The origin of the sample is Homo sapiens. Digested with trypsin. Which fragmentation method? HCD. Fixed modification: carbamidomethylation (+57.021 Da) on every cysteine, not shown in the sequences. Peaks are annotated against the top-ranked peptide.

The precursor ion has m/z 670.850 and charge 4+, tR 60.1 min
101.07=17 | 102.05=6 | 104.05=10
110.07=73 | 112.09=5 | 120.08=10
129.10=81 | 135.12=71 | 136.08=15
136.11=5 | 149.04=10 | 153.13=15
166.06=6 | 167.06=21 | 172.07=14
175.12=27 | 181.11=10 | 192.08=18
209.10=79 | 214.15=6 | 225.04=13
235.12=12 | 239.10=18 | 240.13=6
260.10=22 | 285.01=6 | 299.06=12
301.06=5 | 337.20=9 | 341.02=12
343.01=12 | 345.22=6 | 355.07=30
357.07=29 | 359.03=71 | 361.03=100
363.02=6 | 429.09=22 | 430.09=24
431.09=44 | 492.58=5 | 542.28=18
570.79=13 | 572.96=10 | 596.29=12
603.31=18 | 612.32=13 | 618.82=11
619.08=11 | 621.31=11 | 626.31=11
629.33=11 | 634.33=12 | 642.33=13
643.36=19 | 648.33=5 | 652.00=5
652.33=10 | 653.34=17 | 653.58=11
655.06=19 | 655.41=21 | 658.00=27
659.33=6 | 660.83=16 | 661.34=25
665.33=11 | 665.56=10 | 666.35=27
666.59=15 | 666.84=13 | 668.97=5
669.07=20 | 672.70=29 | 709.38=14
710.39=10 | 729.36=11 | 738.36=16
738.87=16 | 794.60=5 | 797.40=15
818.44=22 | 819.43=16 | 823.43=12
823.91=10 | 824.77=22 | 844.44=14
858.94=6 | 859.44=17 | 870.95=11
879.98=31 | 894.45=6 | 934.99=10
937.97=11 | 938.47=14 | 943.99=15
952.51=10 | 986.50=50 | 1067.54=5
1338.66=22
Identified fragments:
mz,ion
101.07,Q immonium
102.05,E immonium
104.05,M immonium
110.07,H immonium
112.09,R-17 immonium
175.12,y1
181.11,a2
209.10,b2
337.20,b3
345.22,y3
492.58,y13^3
542.28,y9^2
570.79,y10^2
572.96,y16^3
596.29,b5
603.31,y5
612.32,y11-18^2
618.82,y23^4
619.08,y23^4 iso1
621.31,y11^2
658.00,y19^3
660.83,y12-18^2
661.34,y12-17^2
666.35,prec-18^4
666.59,prec-17^4
709.38,b6
729.36,y13-18^2
738.36,y13^2
738.87,y13^2 iso1
818.44,y7
823.43,y15^2
824.77,y23^3
858.94,y16^2
859.44,b17-17^2
894.45,y17^2
937.97,y18^2
938.47,y18^2 iso1
986.50,y19^2
1338.66,y12
Rank 1: AHKMQLPSAAGLHPTGHQSKEELGR
Assignment confidence: 0.99
Mods: none
Formula: C114H186N38O35S
Share of listed intensity explained: 39%
Neutral mass: 2679.371 Da
Order not shown by the fragments: A1-H2, M4-Q5, G11-L12, H17-Q18, S19-K20, L23-G24